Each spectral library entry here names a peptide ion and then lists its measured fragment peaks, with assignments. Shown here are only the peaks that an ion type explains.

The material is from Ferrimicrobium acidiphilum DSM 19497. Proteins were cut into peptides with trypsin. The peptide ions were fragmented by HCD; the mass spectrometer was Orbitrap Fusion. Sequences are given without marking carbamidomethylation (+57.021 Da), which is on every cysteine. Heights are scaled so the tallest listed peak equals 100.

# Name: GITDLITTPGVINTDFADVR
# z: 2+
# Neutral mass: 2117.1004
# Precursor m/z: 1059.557
> [171.112, 2] b2+
> [274.188, 14] y2+
> [330.167, 4] internal ITD
> [369.177, 2] b4-H2O+
> [387.189, 8] b4+
> [472.278, 6] a5+
> [482.262, 5] b5-H2O+
> [500.273, 13] b5+
> [585.364, 3] a6+
> [595.347, 2] b6-H2O+
> [607.322, 6] y5+
> [613.357, 5] b6+
> [652.339, 2] y12++
> [696.391, 3] b7-H2O+
> [714.405, 3] b7+
> [722.351, 2] y6+
> [797.442, 6] b8-H2O+
> [815.453, 2] b8+
> [937.441, 6] y8+
> [1050.526, 8] y9+
> [1149.585, 2] y10+
> [1206.617, 5] y11+
> [1286.650, 3] y12-NH3+
> [1303.666, 100] y12+
> [1404.713, 20] y13+
> [1505.764, 45] y14+
> [1618.841, 11] y15+
$$$$
Probability: 0.99

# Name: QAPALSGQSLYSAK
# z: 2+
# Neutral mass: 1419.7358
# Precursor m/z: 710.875
> [141.102, 9] internal AP-CO
> [147.113, 4] y1+
> [169.097, 24] internal AP
> [172.108, 22] a2+
> [182.093, 19] b2-H2O+
> [183.077, 4] b2-NH3+
> [200.103, 14] b2+
> [218.150, 3] y2+
> [280.130, 20] b3-NH3+
> [282.182, 11] internal PAL
> [297.156, 3] b3+
> [305.183, 12] y3+
> [350.183, 5] b4-H2O+
> [351.167, 23] b4-NH3+
> [369.213, 7] internal PALS
> [464.253, 4] b5-NH3+
> [468.247, 13] y4+
> [551.286, 3] b6-NH3+
> [554.294, 3] y11-NH3++
> [581.330, 5] y5+
> [602.323, 7] y12-H2O++
> [611.329, 81] y12++
> [646.849, 3] y13++
> [668.363, 13] y6+
> [701.872, 46] parent-H2O++
> [796.422, 6] y7+
> [853.443, 41] y8+
> [922.464, 4] y9-H2O+
> [935.497, 3] b10-H2O+
> [940.474, 98] y9+
> [1053.558, 48] y10+
> [1124.594, 27] y11+
> [1203.636, 4] y12-H2O+
> [1221.647, 100] y12+
$$$$
Probability: 0.99

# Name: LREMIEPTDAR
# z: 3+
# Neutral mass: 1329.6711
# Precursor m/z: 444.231
> [175.118, 6] y1+
> [199.107, 3] internal PT
> [243.135, 2] internal IE
> [246.155, 49] y2+
> [253.166, 2] b2-NH3+
> [280.145, 34] y5++
> [314.133, 3] internal PTD
> [361.182, 11] y3+
> [399.234, 14] b3+
> [462.232, 20] y4+
> [502.281, 7] a4+
> [530.276, 62] b4+
> [541.272, 13] y5-H2O+
> [559.284, 100] y5+
> [615.365, 21] a5+
> [643.361, 55] b5+
> [670.318, 13] y6-H2O+
> [688.327, 10] y6+
> [744.408, 12] a6+
> [772.403, 40] b6+
$$$$
Probability: 0.99

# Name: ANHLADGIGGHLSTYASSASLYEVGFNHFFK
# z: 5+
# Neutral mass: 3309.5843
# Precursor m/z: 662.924
> [293.114, 19] internal YE
> [323.147, 19] b3+
> [436.232, 16] b4+
> [498.260, 18] y8++
> [522.256, 13] b11++
> [562.782, 15] y9++
> [578.797, 18] b12++
> [622.309, 27] b13++
> [644.314, 66] y10++
> [672.840, 66] b14++
> [679.319, 22] b7+
> [692.353, 14] y5+
> [700.858, 27] y11++
> [744.372, 75] y12++
> [745.369, 88] b15-H2O++
> [754.371, 58] b15++
> [754.872, 59] b15++ M+1
> [779.891, 43] y13++
> [789.890, 60] b16++
> [823.407, 38] y14++
> [824.404, 55] b17-H2O++
> [833.405, 14] b17++
> [839.420, 14] y6+
> [840.415, 20] y23+++
> [858.417, 12] y15-NH3++
> [866.924, 50] y15++
> [896.444, 100] y7+
> [946.952, 16] b20-H2O++
> [995.510, 58] y8+
> [1124.556, 40] y9+
> [1287.621, 41] y10+
$$$$
Probability: 0.99

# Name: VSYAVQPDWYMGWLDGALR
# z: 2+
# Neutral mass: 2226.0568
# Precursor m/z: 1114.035
> [228.134, 4] internal VQ
> [235.107, 4] internal YA
> [251.103, 2] internal SY
> [299.171, 3] internal AVQ
> [304.129, 2] internal SYA-H2O
> [322.140, 9] internal SYA
> [332.161, 9] b3-H2O+
> [334.176, 3] internal YAV
> [350.171, 7] b3+
> [393.214, 6] a4+
> [403.198, 6] b4-H2O+
> [416.262, 20] y4+
> [421.209, 27] b4+
> [492.282, 4] a5+
> [502.267, 4] b5-H2O+
> [520.278, 7] b5+
> [630.326, 3] b6-H2O+
> [644.375, 6] y6+
> [648.337, 4] b6+
> [790.374, 2] y13++
> [790.877, 3] y13++ M+1
> [830.456, 3] y7+
> [845.400, 6] y14-H2O++
> [845.901, 8] y14-H2O++ M+1
> [887.476, 13] y8+
> [1018.516, 12] y9+
> [1181.579, 11] y10+
> [1367.660, 16] y11+
> [1482.687, 6] y12+
> [1579.738, 100] y13+
> [1689.797, 3] y14-H2O+
> [1690.776, 13] y14-NH3+
> [1707.798, 17] y14+
> [1806.861, 6] y15+
$$$$
Probability: 0.99